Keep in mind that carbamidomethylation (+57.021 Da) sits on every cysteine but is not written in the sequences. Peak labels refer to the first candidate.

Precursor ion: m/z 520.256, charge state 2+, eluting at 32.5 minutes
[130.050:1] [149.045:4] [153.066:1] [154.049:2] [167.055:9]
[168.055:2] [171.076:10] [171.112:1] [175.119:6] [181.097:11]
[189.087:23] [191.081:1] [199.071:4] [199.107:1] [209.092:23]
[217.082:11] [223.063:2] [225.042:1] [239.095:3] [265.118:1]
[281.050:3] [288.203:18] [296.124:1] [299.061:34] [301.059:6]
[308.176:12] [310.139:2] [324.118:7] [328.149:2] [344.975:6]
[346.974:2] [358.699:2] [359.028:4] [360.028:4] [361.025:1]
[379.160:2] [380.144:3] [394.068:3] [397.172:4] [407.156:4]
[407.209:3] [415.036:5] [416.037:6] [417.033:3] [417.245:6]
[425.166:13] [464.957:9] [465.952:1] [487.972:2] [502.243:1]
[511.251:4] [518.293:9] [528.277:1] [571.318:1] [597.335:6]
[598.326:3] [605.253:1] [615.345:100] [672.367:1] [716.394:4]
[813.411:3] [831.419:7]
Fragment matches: {"175.119": "y1 +R", "288.203": "y2 +L", "417.245": "y3 +E", "518.293": "y4 +T", "615.345": "y5 +P", "308.176": "y5 2+", "716.394": "y6 +T", "358.699": "y6 2+", "831.419": "y7 +D", "209.092": "b2 +(pyro)-QP", "324.118": "b3 +D", "425.166": "b4 +T", "597.335": "y5-H2O", "813.411": "y7-H2O", "407.209": "y7-H2O 2+", "191.081": "b2-H2O", "407.156": "b4-H2O", "605.253": "b6-H2O", "181.097": "a2", "296.124": "a3", "397.172": "a4", "511.251": "precursor-H2O 2+", "171.112": "int(TP-CO)", "189.087": "int(DT-CO)", "199.071": "int(DT-H2O)", "199.107": "int(TP)", "217.082": "int(DT)", "310.139": "int(PTE-H2O)", "328.149": "int(PTE)"}
Best candidate: (pyro)-QPDTPTELR - very strong
PTMs: cyclisation to pyroglutamate on the N-terminus
Matched intensity: 68%
Bonds covered: 7 of 8
From protein: Maleylacetoacetate isomerase (GSTZ1, O43708)
Position in protein: 207-215
Species: Homo sapiens
Order not shown by the fragments: Q1-P2

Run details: Sampled organism(s): Homo sapiens. For digestion, trypsin was used. These are HCD spectra.